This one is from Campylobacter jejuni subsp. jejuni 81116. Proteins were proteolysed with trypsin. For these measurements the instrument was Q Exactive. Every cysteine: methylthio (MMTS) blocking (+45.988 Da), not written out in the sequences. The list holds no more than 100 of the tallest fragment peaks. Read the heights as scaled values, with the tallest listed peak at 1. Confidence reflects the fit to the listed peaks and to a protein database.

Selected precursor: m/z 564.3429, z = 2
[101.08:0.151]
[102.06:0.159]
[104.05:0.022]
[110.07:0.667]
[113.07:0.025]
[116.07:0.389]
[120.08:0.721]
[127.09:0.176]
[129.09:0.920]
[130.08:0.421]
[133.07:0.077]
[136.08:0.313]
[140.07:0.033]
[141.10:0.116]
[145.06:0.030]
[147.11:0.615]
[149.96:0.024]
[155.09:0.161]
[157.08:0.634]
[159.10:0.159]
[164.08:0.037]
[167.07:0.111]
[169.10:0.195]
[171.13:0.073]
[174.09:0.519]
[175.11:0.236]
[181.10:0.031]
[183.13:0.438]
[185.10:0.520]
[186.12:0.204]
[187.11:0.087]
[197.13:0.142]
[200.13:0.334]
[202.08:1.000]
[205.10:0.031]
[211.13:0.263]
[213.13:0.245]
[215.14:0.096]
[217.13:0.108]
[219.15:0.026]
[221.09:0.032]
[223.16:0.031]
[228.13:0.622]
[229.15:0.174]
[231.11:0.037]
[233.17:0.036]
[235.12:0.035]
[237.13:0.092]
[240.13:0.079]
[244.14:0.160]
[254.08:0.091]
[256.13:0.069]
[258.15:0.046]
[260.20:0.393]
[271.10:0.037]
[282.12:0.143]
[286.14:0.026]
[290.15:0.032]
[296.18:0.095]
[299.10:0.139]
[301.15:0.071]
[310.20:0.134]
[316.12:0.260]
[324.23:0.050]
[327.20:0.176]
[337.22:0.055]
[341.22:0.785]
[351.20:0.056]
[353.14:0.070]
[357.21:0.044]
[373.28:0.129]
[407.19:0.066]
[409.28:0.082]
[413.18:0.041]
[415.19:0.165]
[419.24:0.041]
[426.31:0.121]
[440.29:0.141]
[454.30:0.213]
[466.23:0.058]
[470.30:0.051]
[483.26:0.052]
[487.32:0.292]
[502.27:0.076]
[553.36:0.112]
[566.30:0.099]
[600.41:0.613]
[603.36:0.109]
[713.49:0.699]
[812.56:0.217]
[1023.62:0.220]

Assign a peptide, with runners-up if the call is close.
  NSNVILNIIK | 99%

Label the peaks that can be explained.
147.11 -> y1; 174.09 -> a2; 202.08 -> b2; 260.20 -> y2; 299.10 -> b3-NH3; 301.15 -> internal SNV; 316.12 -> b3; 327.20 -> internal NVI; 341.22 -> internal ILN; 373.28 -> y3; 415.19 -> b4; 440.29 -> internal NVIL; 454.30 -> internal ILNI; 470.30 -> y4-NH3; 487.32 -> y4; 600.41 -> y5; 713.49 -> y6; 812.56 -> y7

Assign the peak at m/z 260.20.
m/z 260.20 corresponds to y2, i.e. the last 2 residues (IK), charge 1+.

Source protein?
DJ-1 family protein (AA929_06815, A0A5T1SI57), residues 87 to 96 (shared; other genes: 11).

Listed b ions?
b2, b3 and b4.